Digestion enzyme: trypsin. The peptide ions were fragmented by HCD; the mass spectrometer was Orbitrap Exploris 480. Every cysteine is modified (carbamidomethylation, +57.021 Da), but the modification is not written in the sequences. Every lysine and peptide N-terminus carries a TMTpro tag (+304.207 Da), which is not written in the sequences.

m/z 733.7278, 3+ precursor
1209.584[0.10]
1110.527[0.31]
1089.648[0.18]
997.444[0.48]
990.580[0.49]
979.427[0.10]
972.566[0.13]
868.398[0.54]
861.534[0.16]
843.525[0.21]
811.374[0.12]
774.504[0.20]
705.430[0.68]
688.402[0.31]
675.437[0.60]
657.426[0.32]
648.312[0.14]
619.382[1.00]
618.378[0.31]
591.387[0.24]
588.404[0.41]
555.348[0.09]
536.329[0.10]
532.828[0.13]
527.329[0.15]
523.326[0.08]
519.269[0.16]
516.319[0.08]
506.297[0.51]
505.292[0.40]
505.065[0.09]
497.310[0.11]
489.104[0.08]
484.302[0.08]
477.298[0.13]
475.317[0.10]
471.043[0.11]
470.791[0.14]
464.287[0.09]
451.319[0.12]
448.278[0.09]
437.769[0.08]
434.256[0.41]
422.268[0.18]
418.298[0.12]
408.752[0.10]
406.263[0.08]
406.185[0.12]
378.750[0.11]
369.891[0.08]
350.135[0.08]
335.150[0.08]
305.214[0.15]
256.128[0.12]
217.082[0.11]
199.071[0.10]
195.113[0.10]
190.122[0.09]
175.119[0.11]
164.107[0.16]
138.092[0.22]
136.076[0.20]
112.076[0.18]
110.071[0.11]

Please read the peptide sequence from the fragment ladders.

The neutral mass calculated from the precursor m/z 733.7278 and charge 3+ is 2198.162 Da.

From a start of water plus a proton (19.018), the y ions read from the C-terminal end:
y1 175.119: +156.101 = R
y2 335.150: +160.031 = C(+57.02)
y3 406.185: +71.035 = A
y4 519.269: +113.084 = L/I
y5 648.312: +129.043 = E
y6 811.374: +163.062 = Y
y7 868.398: +57.024 = G
y8 997.444: +129.046 = E
y9 1110.527: +113.083 = L/I
y10 1209.584: +99.057 = V
Taking the last y ion from MH+ leaves 989.58 = an unread stretch

b ions, from the N-terminus, starting at a proton (1.007):
b1 418.298: +417.291 = L/I with the terminal +304.21
b2 475.317: +57.019 = G
b3 588.404: +113.087 = L/I
b4 675.437: +87.033 = S
b5 774.504: +99.067 = V
b6 861.534: +87.030 = S
b7 990.580: +129.046 = E
b8 1089.648: +99.068 = V

The match is IGLSVSEVIEGYEIACR (calculated mass 2198.158 Da). The steps do not tell L from I, so the letters chosen there are not shown by the ladders.

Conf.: 0.99
What each peak is: 675.437 -> b(4), 868.398 -> y(7), 990.580 -> b(7), 997.444 -> y(8), 588.404 -> b(3), 657.426 -> b(4)-H2O, 1110.527 -> y(9), 843.525 -> b(6)-H2O, 136.076 -> Y immonium, 774.504 -> b(5), 1089.648 -> b(8), 519.269 -> y(4), 861.534 -> b(6), 305.214 -> tag ion, 648.312 -> y(5), 972.566 -> b(7)-H2O, 811.374 -> y(6), 418.298 -> b(1), 406.185 -> y(3), 175.119 -> y(1), 217.082 -> SE internal, 1209.584 -> y(10), 475.317 -> b(2), 979.427 -> y(8)-H2O, 199.071 -> SE-H2O internal, 350.135 -> EGY internal, 335.150 -> y(2)